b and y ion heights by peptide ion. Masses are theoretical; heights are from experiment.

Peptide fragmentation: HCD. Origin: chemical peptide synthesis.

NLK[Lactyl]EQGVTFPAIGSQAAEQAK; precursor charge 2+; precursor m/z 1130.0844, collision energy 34
```
mz 1170.611 intens 999 y12
mz 428.250 intens 605 b3
mz 889.437 intens 403 y9
mz 1418.727 intens 334 y14
mz 1317.680 intens 251 y13
mz 617.325 intens 189 y6
mz 546.288 intens 186 y5
mz 557.293 intens 180 b4
mz 1574.817 intens 162 y16
mz 742.373 intens 157 b6
mz 832.416 intens 148 y8
mz 1002.521 intens 146 y10
mz 228.134 intens 119 b2
mz 475.251 intens 108 y4
mz 218.150 intens 105 y2
mz 745.384 intens 99 y7
mz 346.208 intens 89 y3
mz 1517.796 intens 74 y15
mz 147.113 intens 73 y1
mz 1073.559 intens 70 y11
```

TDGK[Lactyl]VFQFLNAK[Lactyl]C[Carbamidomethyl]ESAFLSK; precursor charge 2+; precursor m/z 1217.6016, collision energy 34
```
mz 474.219 intens 999 b4
mz 234.145 intens 566 y2
mz 494.297 intens 430 y4
mz 652.366 intens 420 y6
mz 347.229 intens 301 y3
mz 217.082 intens 277 b2
mz 573.288 intens 268 b5
mz 970.957 intens 240 b16^2
mz 147.113 intens 231 y1
mz 781.409 intens 207 y7
mz 565.334 intens 177 y5
mz 274.103 intens 100 b3
mz 848.415 intens 93 b7
mz 720.356 intens 90 b6
mz 995.483 intens 76 b8
```

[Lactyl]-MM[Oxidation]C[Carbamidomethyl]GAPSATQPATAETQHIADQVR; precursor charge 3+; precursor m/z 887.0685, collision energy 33
```
mz 1536.776 intens 999 y14
mz 1011.006 intens 875 y19^2
mz 768.892 intens 507 y14^2
mz 402.246 intens 255 y3
mz 588.310 intens 210 y5
mz 1267.639 intens 180 y11
mz 1067.559 intens 176 y9
mz 838.453 intens 174 y7
mz 1368.687 intens 169 y12
mz 1196.602 intens 159 y10
mz 701.394 intens 134 y6
mz 175.119 intens 113 y1
mz 883.445 intens 92 y16^2
mz 1439.724 intens 80 y13
mz 517.273 intens 80 y4
mz 966.512 intens 73 y8
mz 962.480 intens 62 y18^2
mz 684.847 intens 58 y12^2
mz 918.964 intens 57 y17^2
mz 1664.835 intens 45 y15
mz 1075.035 intens 44 y21^2
mz 1046.525 intens 42 y20^2
mz 832.921 intens 34 y15^2
mz 1765.883 intens 24 y16
mz 274.187 intens 21 y2
mz 419.730 intens 19 y7^2
mz 534.283 intens 17 y9^2
mz 720.365 intens 14 y13^2
mz 634.323 intens 13 y11^2
mz 598.805 intens 10 y10^2
```

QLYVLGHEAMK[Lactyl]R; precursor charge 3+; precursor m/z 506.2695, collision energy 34
```
mz 706.355 intens 999 y5
mz 577.313 intens 727 y4
mz 422.211 intens 609 y6^2
mz 507.263 intens 594 y8^2
mz 506.267 intens 584 b9^2
mz 506.276 intens 584 y3
mz 900.436 intens 481 y7
mz 450.721 intens 442 y7^2
mz 175.119 intens 384 y1
mz 1013.520 intens 299 y8
mz 556.798 intens 298 y9^2
mz 638.329 intens 161 y10^2
mz 843.414 intens 101 y6
mz 242.150 intens 82 b2
mz 375.235 intens 76 y2
mz 1112.588 intens 29 y9
```

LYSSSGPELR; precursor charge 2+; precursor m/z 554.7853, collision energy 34
```
mz 832.416 intens 999 y8
mz 175.119 intens 237 y1
mz 745.384 intens 202 y7
mz 288.203 intens 198 y2
mz 995.479 intens 184 y9
mz 571.320 intens 138 y5
mz 658.352 intens 137 y6
mz 277.155 intens 124 b2
mz 514.298 intens 49 y4
mz 364.187 intens 32 b3
mz 417.246 intens 17 y3
mz 934.452 intens 11 b9
```

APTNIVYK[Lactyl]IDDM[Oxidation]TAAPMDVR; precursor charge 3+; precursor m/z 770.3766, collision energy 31
```
mz 617.308 intens 999 y5
mz 274.187 intens 998 y2
mz 688.345 intens 581 y6
mz 175.119 intens 571 y1
mz 759.382 intens 536 y7
mz 497.272 intens 352 b5
mz 860.429 intens 301 y8
mz 309.157 intens 300 y5^2
mz 384.188 intens 270 b4
mz 596.340 intens 260 b6
mz 959.520 intens 215 b8
mz 169.097 intens 206 b2
mz 270.145 intens 97 b3
mz 857.395 intens 90 y14^2
mz 344.676 intens 75 y6^2
mz 1302.658 intens 44 b11
mz 520.255 intens 40 y4
mz 389.214 intens 34 y3
mz 1018.471 intens 25 b18^2
mz 1122.492 intens 21 y10
mz 504.236 intens 20 y9^2
mz 1187.631 intens 17 b10
mz 1237.519 intens 15 y11
mz 1072.604 intens 12 b9
mz 195.111 intens 10 y3^2
```

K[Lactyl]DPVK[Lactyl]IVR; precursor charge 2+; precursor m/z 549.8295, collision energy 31
```
mz 783.509 intens 999 y6
mz 392.258 intens 492 y6^2
mz 316.150 intens 278 b2
mz 175.119 intens 215 y1
mz 587.388 intens 191 y4
mz 274.187 intens 139 y2
mz 898.536 intens 124 y7
mz 387.271 intens 79 y3
mz 686.456 intens 74 y5
mz 413.203 intens 27 b3
mz 512.271 intens 27 b4
mz 712.388 intens 15 b5
mz 343.732 intens 6 y5^2
mz 449.771 intens 3 y7^2
mz 825.472 intens 3 b6
mz 924.540 intens 2 b7
```

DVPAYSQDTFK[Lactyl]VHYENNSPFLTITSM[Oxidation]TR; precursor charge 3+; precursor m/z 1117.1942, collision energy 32
```
mz 1182.619 intens 999 y10
mz 825.413 intens 647 y7
mz 383.193 intens 595 b4
mz 1237.605 intens 503 y20^2
mz 938.498 intens 477 y8
mz 175.119 intens 445 y1
mz 1402.663 intens 436 y23^2
mz 977.421 intens 428 b9
mz 215.103 intens 399 b2
mz 724.366 intens 375 y6
mz 1568.240 intens 374 y26^2
mz 312.155 intens 342 b3
mz 276.167 intens 307 y2
mz 591.813 intens 289 y10^2
mz 510.234 intens 286 y4
mz 423.202 intens 255 y3
mz 611.282 intens 243 y5
mz 635.329 intens 237 y11^2
mz 1626.779 intens 229 y14
mz 1206.543 intens 226 b20^2
mz 1113.547 intens 226 y18^2
mz 963.954 intens 222 y16^2
mz 1269.651 intens 207 y11
mz 862.402 intens 193 b14^2
mz 1519.714 intens 185 y25^2
mz 543.287 intens 157 y9^2
mz 1084.482 intens 149 b18^2
mz 633.288 intens 115 b6
mz 1295.118 intens 109 y21^2
mz 546.256 intens 107 b5
mz 1926.901 intens 100 y16
mz 1617.774 intens 77 y27^2
mz 1789.843 intens 62 y15
mz 712.341 intens 34 b12^2
```

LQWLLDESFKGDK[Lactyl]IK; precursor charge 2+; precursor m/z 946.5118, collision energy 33
```
mz 242.150 intens 999 b2
mz 428.229 intens 576 b3
mz 1351.710 intens 425 y11
mz 1238.626 intens 277 y10
mz 147.113 intens 250 y1
mz 632.361 intens 245 y5
mz 994.557 intens 198 y8
mz 1123.599 intens 180 y9
mz 1650.874 intens 174 y13
mz 907.525 intens 133 y7
mz 1464.794 intens 115 y12
mz 1317.684 intens 99 b11
mz 760.456 intens 97 y6
mz 460.313 intens 96 y3
mz 260.197 intens 69 y2
```

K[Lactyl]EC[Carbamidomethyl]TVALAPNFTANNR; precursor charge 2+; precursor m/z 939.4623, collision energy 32
```
mz 933.454 intens 999 y8
mz 1188.612 intens 618 y11
mz 1004.491 intens 454 y9
mz 330.166 intens 381 b2
mz 1117.575 intens 291 y10
mz 175.119 intens 179 y1
mz 474.242 intens 112 y4
mz 1287.680 intens 101 y12
mz 575.290 intens 95 y5
mz 403.205 intens 73 y3
mz 722.358 intens 71 y6
mz 702.845 intens 44 b12^2
mz 652.321 intens 19 b11^2
mz 289.162 intens 14 y2
mz 1404.683 intens 14 b12
mz 836.401 intens 13 y7
mz 1388.728 intens 8 y13
```

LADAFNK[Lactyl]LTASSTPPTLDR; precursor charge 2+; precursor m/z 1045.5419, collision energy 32
```
mz 698.383 intens 999 y6
mz 1145.580 intens 514 y11
mz 973.495 intens 355 y9
mz 1044.532 intens 304 y10
mz 1258.664 intens 258 y12
mz 832.420 intens 194 b7
mz 175.119 intens 170 y1
mz 300.155 intens 168 b3
mz 799.431 intens 145 y7
mz 886.463 intens 131 y8
mz 1572.823 intens 128 y14
mz 371.193 intens 109 b4
mz 601.330 intens 86 y5
mz 518.261 intens 77 b5
mz 1458.780 intens 75 y13
mz 632.304 intens 73 b6
mz 403.230 intens 66 y3
mz 290.146 intens 63 y2
mz 945.504 intens 61 b8
mz 185.128 intens 47 b2
mz 786.915 intens 20 y14^2
mz 844.430 intens 13 b16^2
mz 958.486 intens 8 b18^2
mz 793.907 intens 8 b15^2
mz 1204.621 intens 7 b11
mz 1719.891 intens 6 y15
mz 1117.589 intens 5 b10
```

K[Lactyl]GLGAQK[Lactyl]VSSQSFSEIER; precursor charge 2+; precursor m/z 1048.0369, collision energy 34
```
mz 1169.543 intens 999 y10
mz 1268.612 intens 590 y11
mz 1468.728 intens 319 y12
mz 371.229 intens 259 b3
mz 175.119 intens 243 y1
mz 1596.786 intens 226 y13
mz 1082.511 intens 215 y9
mz 867.421 intens 209 y7
mz 258.145 intens 181 b2
mz 1724.845 intens 146 y15
mz 633.320 intens 120 y5
mz 827.462 intens 112 b7
mz 995.479 intens 110 y8
mz 304.162 intens 104 y2
mz 428.250 intens 100 b4
mz 417.246 intens 95 y3
mz 627.346 intens 81 b6
mz 499.287 intens 81 b5
mz 1667.823 intens 80 y14
mz 926.531 intens 74 b8
mz 780.389 intens 71 y6
mz 546.288 intens 55 y4
```

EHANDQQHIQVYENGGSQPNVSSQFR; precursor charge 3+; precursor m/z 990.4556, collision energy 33
```
mz 934.474 intens 999 y8
mz 267.109 intens 653 b2
mz 175.119 intens 348 y1
mz 624.310 intens 268 y5
mz 1263.608 intens 245 y12
mz 601.271 intens 221 b10^2
mz 338.146 intens 156 b3
mz 1206.586 intens 138 y11
mz 1062.533 intens 133 y9
mz 723.378 intens 121 y6
mz 837.421 intens 110 y7
mz 467.741 intens 94 y8^2
```